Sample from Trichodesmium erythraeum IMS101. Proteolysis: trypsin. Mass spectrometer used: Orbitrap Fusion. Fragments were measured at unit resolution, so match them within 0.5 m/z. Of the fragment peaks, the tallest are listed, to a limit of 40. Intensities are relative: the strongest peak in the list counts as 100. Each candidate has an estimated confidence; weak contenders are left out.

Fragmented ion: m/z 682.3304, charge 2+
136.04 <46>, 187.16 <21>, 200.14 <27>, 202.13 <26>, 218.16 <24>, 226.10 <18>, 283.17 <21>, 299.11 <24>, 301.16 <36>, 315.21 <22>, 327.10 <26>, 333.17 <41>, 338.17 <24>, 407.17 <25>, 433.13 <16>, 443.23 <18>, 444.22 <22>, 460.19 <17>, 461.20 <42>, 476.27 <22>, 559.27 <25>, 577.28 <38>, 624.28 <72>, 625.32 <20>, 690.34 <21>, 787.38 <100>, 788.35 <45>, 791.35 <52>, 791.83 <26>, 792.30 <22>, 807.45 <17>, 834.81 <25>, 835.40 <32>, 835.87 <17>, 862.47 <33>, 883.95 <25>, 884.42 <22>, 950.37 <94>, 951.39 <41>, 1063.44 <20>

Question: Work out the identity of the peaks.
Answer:
* 136.04 = immonium Y
* 187.16 = b(2)
* 200.14 = y(2)-H2O
* 218.16 = y(2)
* 283.17 = b(3)-H2O
* 301.16 = b(3)
* 315.21 = y(3)-H2O
* 333.17 = y(3)
* 443.23 = y(4)-H2O
* 444.22 = y(4)-NH3
* 461.20 = y(4)
* 559.27 = b(5)-H2O
* 577.28 = b(5)
* 624.28 = y(5)
* 625.32 = y(5)+i
* 787.38 = y(6)
* 788.35 = y(6)+i
* 950.37 = y(7)
* 951.39 = y(7)+i
* 1063.44 = y(8)

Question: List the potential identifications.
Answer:
* VSNLYYYQDAK - secure

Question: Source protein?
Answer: Putative phosphoribosylaminoimidazole carboxylase catalytic subunit (Tery_4722, Q10VP0), residues 96 to 106.

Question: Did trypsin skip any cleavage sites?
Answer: Missed cleavages: none.